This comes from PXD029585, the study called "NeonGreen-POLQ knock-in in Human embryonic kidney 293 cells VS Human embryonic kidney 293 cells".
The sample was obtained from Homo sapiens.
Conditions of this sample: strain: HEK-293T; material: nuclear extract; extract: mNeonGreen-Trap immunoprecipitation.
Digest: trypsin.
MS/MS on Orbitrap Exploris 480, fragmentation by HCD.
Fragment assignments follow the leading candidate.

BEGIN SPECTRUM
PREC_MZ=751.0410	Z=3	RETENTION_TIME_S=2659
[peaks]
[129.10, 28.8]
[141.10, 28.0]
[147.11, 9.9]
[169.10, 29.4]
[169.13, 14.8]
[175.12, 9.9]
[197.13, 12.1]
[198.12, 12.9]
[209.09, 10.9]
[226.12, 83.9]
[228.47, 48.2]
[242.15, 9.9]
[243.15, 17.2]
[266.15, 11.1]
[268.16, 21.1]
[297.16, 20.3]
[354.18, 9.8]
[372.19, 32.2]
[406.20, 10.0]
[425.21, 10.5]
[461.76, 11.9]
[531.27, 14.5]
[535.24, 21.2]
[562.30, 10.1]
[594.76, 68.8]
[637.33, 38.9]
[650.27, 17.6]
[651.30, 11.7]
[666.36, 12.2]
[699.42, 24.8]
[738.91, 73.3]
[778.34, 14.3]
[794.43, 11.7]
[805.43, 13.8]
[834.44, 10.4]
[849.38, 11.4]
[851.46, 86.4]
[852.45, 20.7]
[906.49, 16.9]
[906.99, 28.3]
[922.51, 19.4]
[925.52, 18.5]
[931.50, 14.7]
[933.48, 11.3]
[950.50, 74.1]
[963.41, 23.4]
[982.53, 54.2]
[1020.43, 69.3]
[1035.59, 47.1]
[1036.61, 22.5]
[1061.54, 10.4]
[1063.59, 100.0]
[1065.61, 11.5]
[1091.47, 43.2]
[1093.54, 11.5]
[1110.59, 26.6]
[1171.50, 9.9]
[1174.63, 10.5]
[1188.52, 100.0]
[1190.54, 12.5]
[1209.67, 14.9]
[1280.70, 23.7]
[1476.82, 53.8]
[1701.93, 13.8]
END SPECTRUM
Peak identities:
ion	m/z
y(1)	175.12
y(4)	406.20
y(5)	535.24
y(6)	650.27
y(7)	778.34
y(8)	849.38
y(10)	963.41
y(11)	1020.43
y(12)	1091.47
y(13)	1188.52
y(13)++	594.76
y(14)++	651.30
b(9)	950.50
b(10)	1063.59
y(13)-NH3	1171.50
b(9)-NH3	933.48
a(9)	922.51
a(10)	1035.59
internal PAG	226.12
internal GPL	268.16
Rank 1: SENPRGPLVLPAGGGAQDESGSR (99%)
Modifications: none
Elemental formula: C92H151N31O35
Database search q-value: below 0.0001
Species: Homo sapiens
Precursor neutral mass: 2250.101 Da
Apparently also in the isolation window: NKEPPAPAQQLQPQPVAVQGPEPARVEK (4+, m/z 751.66): y(1) 147.11, b(2) 243.15, b(3) 372.19, b(6) 637.33, y(6) 699.42, y(9) 982.53, b(10) 1061.54, y(10) 1110.59, b(11) 1174.63, y(14) 1476.82, y(16) 1701.93